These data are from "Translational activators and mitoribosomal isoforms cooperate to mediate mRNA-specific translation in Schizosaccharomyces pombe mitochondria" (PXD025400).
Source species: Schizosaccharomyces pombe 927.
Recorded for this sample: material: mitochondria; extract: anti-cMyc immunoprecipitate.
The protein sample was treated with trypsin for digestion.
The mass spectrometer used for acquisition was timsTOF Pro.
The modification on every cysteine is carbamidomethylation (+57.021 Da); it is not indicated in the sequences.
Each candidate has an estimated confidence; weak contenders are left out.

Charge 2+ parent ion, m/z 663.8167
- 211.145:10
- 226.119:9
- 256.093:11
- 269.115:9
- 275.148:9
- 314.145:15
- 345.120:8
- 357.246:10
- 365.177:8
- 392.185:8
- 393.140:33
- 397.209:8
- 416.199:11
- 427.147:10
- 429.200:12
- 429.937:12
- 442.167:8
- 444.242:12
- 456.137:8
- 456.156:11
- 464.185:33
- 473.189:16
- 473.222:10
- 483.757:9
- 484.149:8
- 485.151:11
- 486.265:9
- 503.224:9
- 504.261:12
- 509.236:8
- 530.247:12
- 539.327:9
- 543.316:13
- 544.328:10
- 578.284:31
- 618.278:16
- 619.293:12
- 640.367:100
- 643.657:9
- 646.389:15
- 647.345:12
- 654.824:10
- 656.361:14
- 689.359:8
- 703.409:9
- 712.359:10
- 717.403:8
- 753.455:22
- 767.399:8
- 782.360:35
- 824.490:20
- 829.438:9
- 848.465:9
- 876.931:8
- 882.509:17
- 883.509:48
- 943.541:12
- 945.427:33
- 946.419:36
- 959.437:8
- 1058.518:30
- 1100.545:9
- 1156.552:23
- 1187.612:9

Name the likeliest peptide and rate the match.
{"GNPIYYDLEDK": 0.99}

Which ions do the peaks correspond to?
504.261 [y4], 619.293 [y5 +D], 782.360 [y6 +Y], 945.427 [y7 +Y], 473.222 [y7^2], 1058.518 [y8 +I], 578.284 [y9^2 +P], 486.265 [y4-H2O], 365.177 [b4-NH3]